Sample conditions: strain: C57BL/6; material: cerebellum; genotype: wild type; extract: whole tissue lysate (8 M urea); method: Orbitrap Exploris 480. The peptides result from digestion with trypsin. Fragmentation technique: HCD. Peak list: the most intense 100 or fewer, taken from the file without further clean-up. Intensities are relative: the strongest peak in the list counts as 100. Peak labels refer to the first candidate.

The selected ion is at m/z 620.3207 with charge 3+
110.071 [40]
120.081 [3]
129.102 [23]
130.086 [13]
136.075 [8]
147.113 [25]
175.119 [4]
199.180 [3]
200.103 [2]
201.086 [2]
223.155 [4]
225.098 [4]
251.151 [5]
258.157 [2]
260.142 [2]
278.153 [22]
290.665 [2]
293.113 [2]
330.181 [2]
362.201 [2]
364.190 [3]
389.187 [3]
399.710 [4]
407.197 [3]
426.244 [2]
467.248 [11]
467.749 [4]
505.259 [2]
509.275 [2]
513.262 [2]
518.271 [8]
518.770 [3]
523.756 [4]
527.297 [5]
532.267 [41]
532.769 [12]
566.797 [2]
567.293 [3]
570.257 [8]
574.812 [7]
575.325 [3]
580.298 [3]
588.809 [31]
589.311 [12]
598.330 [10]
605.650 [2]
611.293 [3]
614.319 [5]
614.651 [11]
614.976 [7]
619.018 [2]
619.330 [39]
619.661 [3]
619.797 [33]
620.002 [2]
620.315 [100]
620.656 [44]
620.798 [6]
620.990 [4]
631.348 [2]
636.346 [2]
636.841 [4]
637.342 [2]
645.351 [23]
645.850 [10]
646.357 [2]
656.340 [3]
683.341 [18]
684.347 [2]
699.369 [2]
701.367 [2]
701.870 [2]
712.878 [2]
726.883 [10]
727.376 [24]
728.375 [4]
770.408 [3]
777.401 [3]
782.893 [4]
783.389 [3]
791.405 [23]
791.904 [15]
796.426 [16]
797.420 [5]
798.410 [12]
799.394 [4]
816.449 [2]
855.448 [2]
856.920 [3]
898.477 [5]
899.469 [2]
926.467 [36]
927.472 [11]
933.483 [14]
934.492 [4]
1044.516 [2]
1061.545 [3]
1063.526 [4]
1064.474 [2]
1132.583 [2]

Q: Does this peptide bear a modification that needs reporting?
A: Negative.

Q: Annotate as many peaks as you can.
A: 147.113 y1 +K | 278.153 y2 +M | 407.197 y3 +E | 570.257 y4 +Y | 683.341 y5 +I | 796.426 y6 +I | 933.483 y7 +H | 467.248 y7++ | 1061.545 y8 +Q | 1132.583 y9 +A | 566.797 y9++ | 258.157 b2 +RT | 426.244 b4 +PA | 527.297 b5 +T | 598.330 b6 +A | 727.376 b7 +E | 364.190 b7++ | 798.410 b8 +A | 399.710 b8++ | 926.467 b9 +Q | 1063.526 b10 +H | 532.267 b10++ | 588.809 b11++ +I | 645.351 b12++ +I | 726.883 b13++ +Y | 791.405 b14++ +E | 856.920 b15++ +M | 129.102 y1-H2O | 130.086 y1-NH3 | 260.142 y2-H2O | 389.187 y3-H2O | 1044.516 y8-NH3 | 290.665 b6-H2O++ | 523.756 b10-NH3++ | 580.298 b11-NH3++ | 636.346 b12-H2O++ | 636.841 b12-NH3++ | 782.893 b14-NH3++ | 898.477 a9 | 614.319 precursor-H2O+++ | 614.651 precursor-NH3+++ | 200.103 internal-AQ | 201.086 internal-AE | 223.155 internal-HI-CO | 251.151 internal-HI | 293.113 internal-YE | 110.071 Imm-H | 136.075 Imm-Y | 467.749 y7++ 13C | 532.769 b10++ 13C | 589.311 b11++ 13C | 637.342 b12-NH3++ 13C | 645.850 b12++ 13C | 646.357 b12++ 13C2 | 684.347 y5 13C | 728.375 b7 13C | 783.389 b14-NH3++ 13C | 791.904 b14++ 13C | 927.472 b9 13C | 934.492 y7 13C

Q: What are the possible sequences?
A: RTPATAEAQHIIYEMK
Chance of being right: 99%